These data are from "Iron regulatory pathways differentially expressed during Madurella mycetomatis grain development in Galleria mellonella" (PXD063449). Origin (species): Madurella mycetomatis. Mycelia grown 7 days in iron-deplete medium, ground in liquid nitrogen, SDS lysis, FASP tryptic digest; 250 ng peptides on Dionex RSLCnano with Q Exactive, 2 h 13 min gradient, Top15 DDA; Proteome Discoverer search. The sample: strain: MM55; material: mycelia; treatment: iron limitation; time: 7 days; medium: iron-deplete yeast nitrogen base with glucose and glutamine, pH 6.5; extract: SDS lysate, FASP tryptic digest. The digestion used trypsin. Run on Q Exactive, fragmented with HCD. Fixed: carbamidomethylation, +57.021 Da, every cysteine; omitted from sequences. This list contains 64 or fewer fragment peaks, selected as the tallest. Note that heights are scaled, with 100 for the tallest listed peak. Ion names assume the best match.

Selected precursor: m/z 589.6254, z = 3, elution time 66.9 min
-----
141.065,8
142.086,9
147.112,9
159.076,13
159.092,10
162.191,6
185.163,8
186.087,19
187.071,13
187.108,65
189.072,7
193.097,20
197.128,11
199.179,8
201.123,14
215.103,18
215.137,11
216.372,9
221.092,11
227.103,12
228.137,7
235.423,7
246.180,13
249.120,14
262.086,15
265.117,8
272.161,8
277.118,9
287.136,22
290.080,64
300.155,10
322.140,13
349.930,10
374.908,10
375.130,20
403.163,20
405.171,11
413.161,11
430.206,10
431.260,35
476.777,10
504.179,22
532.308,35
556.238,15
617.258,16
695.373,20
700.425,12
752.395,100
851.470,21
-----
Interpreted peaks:
| m/z | ion |
|---|---|
| 141.065 | int TG-H2O |
| 147.112 | y1 |
| 159.076 | int TG |
| 186.087 | int GQ |
| 187.071 | int GE |
| 187.108 | a2 |
| 193.097 | int GY-CO |
| 215.103 | b2 |
| 221.092 | int GY |
| 246.180 | y2 |
| 262.086 | int CE-CO |
| 265.117 | int YT |
| 287.136 | int TGQ |
| 290.080 | int CE |
| 300.155 | int EIG |
| 322.140 | int GYT |
| 375.130 | b3 |
| 403.163 | int CEI |
| 431.260 | y4 |
| 504.179 | b4 |
| 532.308 | y5 |
| 617.258 | b5 |
| 695.373 | y6 |
| 752.395 | y7 |
| 851.470 | y8 |
Sequence: DVCEIGELVGYTGQVK 0.99
PTMs: only the fixed ones | Chemical formula: C76H123N19O27S | Monoisotopic mass: 1765.8557 Da | Intensity explained: 72% | Bond coverage: 11 of 15 | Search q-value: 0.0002 | Source protein: Inorganic pyrophosphatase (MMYC01_205040, A0A175W3S0) | Position in protein: 260-275 | Organism: Madurella mycetomatis | Order not shown by the fragments: D1-V2, G6-L8, G13-Q14